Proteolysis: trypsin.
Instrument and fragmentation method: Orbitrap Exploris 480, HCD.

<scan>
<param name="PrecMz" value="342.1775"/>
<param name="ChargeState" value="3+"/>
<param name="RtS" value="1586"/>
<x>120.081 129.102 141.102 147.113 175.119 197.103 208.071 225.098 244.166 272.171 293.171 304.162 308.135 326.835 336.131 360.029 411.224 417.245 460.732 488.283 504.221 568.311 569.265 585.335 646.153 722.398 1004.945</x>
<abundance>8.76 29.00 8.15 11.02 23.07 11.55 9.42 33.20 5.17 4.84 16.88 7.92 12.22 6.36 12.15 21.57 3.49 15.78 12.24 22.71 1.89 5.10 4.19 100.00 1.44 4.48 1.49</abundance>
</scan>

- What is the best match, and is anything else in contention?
  SQSHPALER
Confidence: secure

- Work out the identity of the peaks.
  175.119,y(1)
197.103,internal-SH-CO
225.098,internal-SH
293.171,y(5)^2
304.162,y(2)
411.224,internal-PALE
417.245,y(3)
460.732,y(8)-NH3^2
488.283,y(4)
568.311,y(5)-NH3
585.335,y(5)
722.398,y(6)